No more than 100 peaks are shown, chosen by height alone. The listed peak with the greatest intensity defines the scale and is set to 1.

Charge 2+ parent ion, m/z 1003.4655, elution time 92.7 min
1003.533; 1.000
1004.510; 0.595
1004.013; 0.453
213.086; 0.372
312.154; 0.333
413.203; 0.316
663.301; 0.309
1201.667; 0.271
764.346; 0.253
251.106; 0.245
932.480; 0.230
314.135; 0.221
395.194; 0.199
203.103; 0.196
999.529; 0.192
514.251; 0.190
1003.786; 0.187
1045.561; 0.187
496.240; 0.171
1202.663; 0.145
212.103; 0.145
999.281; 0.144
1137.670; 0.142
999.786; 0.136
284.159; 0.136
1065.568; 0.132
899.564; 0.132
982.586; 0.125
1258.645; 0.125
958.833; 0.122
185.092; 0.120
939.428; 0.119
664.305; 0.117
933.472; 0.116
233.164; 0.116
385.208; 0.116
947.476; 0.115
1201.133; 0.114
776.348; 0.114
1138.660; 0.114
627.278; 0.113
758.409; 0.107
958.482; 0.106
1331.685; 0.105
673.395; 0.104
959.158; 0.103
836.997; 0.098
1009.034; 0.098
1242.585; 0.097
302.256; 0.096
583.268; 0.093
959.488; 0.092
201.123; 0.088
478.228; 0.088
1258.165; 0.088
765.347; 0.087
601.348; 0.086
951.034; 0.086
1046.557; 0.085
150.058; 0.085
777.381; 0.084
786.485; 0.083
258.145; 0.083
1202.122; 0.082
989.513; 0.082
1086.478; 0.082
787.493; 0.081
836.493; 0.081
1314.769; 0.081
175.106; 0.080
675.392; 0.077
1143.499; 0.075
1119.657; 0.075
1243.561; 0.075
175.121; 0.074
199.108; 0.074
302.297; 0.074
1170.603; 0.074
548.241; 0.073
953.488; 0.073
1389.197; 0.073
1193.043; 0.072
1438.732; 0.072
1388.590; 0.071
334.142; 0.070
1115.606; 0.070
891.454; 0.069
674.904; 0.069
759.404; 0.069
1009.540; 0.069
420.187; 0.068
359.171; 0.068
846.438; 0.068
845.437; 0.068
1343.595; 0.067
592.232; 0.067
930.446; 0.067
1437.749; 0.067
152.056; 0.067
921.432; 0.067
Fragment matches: [(150.06, "y1"), (251.11, "y2"), (663.30, "y6"), (764.35, "y7"), (776.35, "b8"), (939.43, "b9"), (1086.48, "b10"), (1143.50, "b11"), (1242.59, "b12"), (334.14, "y3-H2O"), (548.24, "y5-H2O"), (664.31, "y6 13C"), (765.35, "y7 13C")]
Proposed peptide: IAYGGAQDYFGVTPDVTTM
Certainty: fairly confident
Modified residues: none; Monoisotopic mass: 2004.9139 Da; Mass error: +1.3 ppm; Matched intensity: 13%; Bonds covered: 8 of 18; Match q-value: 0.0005; Protein match: glutamate-1-semialdehyde 2,1-aminomutase (GSA, D7G5Q0); Protein's organism: Ectocarpus siliculosus; Order taken from the database: I1-D8, P14-T17

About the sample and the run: Organism of origin: Ectocarpus siliculosus. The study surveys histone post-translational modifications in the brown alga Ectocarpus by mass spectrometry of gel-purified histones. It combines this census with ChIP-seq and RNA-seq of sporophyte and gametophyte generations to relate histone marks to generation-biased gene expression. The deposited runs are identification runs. Sample conditions: strain: Ec32; material: histones from isolated nuclei; extract: acid-extracted histones, SDS-PAGE gel band, protease digest. Cleavage enzyme: trypsin. Tandem mass spectra were obtained on Q Exactive HF-X by means of HCD fragmentation.